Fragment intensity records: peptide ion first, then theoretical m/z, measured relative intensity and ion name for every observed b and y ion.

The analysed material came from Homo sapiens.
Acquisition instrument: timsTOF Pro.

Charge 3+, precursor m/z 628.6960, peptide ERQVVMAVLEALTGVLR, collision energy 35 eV
444.293 : 57.7 <y4> | 513.278 : 72.9 <b4> |
545.341 : 22.5 <y5> | 612.346 : 51.4 <b5> |
658.425 : 56.7 <y6> | 729.462 : 74.8 <y7> |
743.387 : 100.0 <b6> | 814.424 : 60.4 <b7> |
858.504 : 64.8 <y8> | 913.492 : 55.9 <b8> |
971.588 : 21.6 <y9> | 1026.576 : 40.6 <b9>

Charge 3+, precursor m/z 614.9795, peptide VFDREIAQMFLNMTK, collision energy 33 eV
248.160 : 68.3 <y2> | 493.244 : 48.8 <y4> |
518.272 : 61.0 <b4> | 606.328 : 54.5 <y5> |
619.305 : 42.3 <b10++> | 647.315 : 100.0 <b5> |
753.396 : 39.0 <y6> | 760.399 : 20.3 <b6> |
798.897 : 69.1 <y13++> | 831.436 : 32.5 <b7> |
872.431 : 78.0 <y14++> | 884.437 : 48.0 <y7> |
959.495 : 35.8 <b8> | 1083.533 : 82.9 <y9> |
1090.535 : 32.5 <b9>

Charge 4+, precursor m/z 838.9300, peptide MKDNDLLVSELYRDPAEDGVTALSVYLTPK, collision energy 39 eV
244.166 : 30.1 <y2> | 345.213 : 31.4 <y3> |
458.297 : 41.2 <y4> | 460.776 : 100.0 <y8++> |
508.758 : 64.1 <b9++> | 546.819 : 32.0 <y10++> |
573.279 : 77.1 <b10++> | 621.361 : 45.8 <y5> |
717.324 : 34.0 <b6> | 720.429 : 53.6 <y6> |
789.403 : 50.3 <b13++> | 807.461 : 54.9 <y7> |
830.408 : 39.9 <b7> | 846.917 : 54.2 <b14++> |
920.545 : 52.3 <y8> | 929.476 : 44.4 <b8> |
930.962 : 39.9 <b16++> | 966.507 : 62.1 <y18++> |
991.582 : 41.8 <y9> | 995.483 : 88.2 <b17++> |
1052.996 : 46.4 <b18++> | 1081.507 : 62.7 <b19++> |
1092.630 : 43.8 <y10> | 1131.041 : 54.2 <b20++> |
1181.565 : 43.8 <b21++>

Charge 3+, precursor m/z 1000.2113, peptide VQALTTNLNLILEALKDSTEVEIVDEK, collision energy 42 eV
391.182 : 61.9 <y3> | 412.255 : 100.0 <b4> |
490.251 : 49.2 <y4> | 513.303 : 70.7 <b5> |
603.335 : 46.0 <y5> | 614.351 : 38.1 <b6> |
728.394 : 50.8 <b7> | 788.409 : 23.8 <y14++> |
1061.536 : 54.8 <y9> | 1068.605 : 15.9 <b10> |
1079.578 : 31.0 <y19++> | 1148.568 : 21.4 <y10> |
1193.142 : 66.7 <y21++> | 1243.665 : 31.0 <y22++> |
1350.731 : 33.3 <y24++> | 1386.250 : 58.7 <y25++> |
1426.761 : 38.1 <b26++>

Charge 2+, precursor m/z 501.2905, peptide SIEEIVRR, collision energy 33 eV
330.166 : 36.6 <b3> | 331.220 : 69.0 <y2> |
430.288 : 55.6 <y3> | 459.209 : 48.6 <b4> |
543.373 : 42.3 <y4> | 572.293 : 52.8 <b5> |
672.415 : 35.9 <y5> | 801.458 : 100.0 <y6> |
827.462 : 28.9 <b7>

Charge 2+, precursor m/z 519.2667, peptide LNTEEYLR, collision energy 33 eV
451.266 : 56.7 <y3> | 580.309 : 47.0 <y4> |
709.352 : 100.0 <y5> | 810.399 : 35.1 <y6> |
924.442 : 42.5 <y7>

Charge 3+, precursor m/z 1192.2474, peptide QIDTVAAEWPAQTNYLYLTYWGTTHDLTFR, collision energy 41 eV
423.235 : 56.1 <y3> | 458.225 : 23.5 <b4> |
536.319 : 70.5 <y4> | 557.293 : 100.0 <b5> |
699.367 : 31.1 <b7> | 788.405 : 20.5 <y6> |
828.410 : 65.9 <b8> | 990.500 : 20.5 <y8> |
1014.489 : 51.5 <b9> | 1047.522 : 28.0 <y9> |
1281.127 : 7.6 <y21++> | 1374.166 : 53.0 <y22++> |
1438.688 : 18.2 <y23++> | 1509.725 : 24.2 <y25++>

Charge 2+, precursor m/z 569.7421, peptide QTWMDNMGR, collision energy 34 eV
416.193 : 68.8 <b3> | 477.224 : 100.0 <y4> |
592.251 : 87.2 <y5> | 723.291 : 98.1 <y6> |
909.371 : 55.0 <y7> | 1010.418 : 92.7 <y8>

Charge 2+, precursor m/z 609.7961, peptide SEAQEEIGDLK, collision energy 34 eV
260.197 : 87.6 <y2> | 432.245 : 83.5 <y4> |
545.220 : 93.8 <b5> | 545.329 : 83.5 <y5> |
674.263 : 100.0 <b6> | 674.372 : 51.6 <y6> |
803.415 : 83.5 <y7> | 931.473 : 76.3 <y8> |
1002.510 : 55.7 <y9>

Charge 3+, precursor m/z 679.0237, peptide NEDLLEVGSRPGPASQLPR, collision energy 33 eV
244.093 : 62.7 <b2> | 359.120 : 63.2 <b3> |
461.759 : 70.8 <y9++> | 472.204 : 36.2 <b4> |
585.288 : 33.5 <b5> | 600.346 : 35.1 <y5> |
611.836 : 100.0 <y12++> | 661.370 : 50.3 <y13++> |
725.892 : 42.2 <y14++> | 782.434 : 69.7 <y15++> |
825.458 : 47.0 <y8> | 896.489 : 50.8 <y17++> |
922.510 : 10.8 <y9>

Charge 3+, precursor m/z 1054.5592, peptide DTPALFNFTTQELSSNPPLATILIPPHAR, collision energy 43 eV
385.172 : 65.8 <b4> | 498.256 : 31.6 <b5> |
509.314 : 100.0 <y9++> | 577.320 : 58.7 <y5> |
645.324 : 18.7 <b6> | 649.901 : 12.9 <y12++> |
690.405 : 29.7 <y6> | 698.427 : 39.4 <y13++> |
803.489 : 45.2 <y7> | 906.436 : 18.7 <b8> |
1017.620 : 38.7 <y9> | 1088.657 : 34.2 <y10> |
1128.621 : 51.6 <y21++> | 1202.155 : 71.6 <y22++> |
1332.711 : 49.7 <y24++>

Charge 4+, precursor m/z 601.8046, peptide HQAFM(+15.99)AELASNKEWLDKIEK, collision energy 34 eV
266.125 : 36.1 <b2> | 337.162 : 78.1 <b3> |
389.239 : 45.2 <y3> | 484.230 : 40.6 <b4> |
517.334 : 57.4 <y4> | 594.835 : 67.7 <y9++> |
631.266 : 100.0 <b5> | 632.361 : 45.2 <y5> |
695.372 : 69.7 <y11++> | 702.303 : 33.5 <b6> |
730.891 : 39.4 <y12++> | 831.345 : 56.2 <b7> |
887.473 : 73.5 <y15++> | 931.525 : 45.2 <y7> |
1060.567 : 7.7 <y8>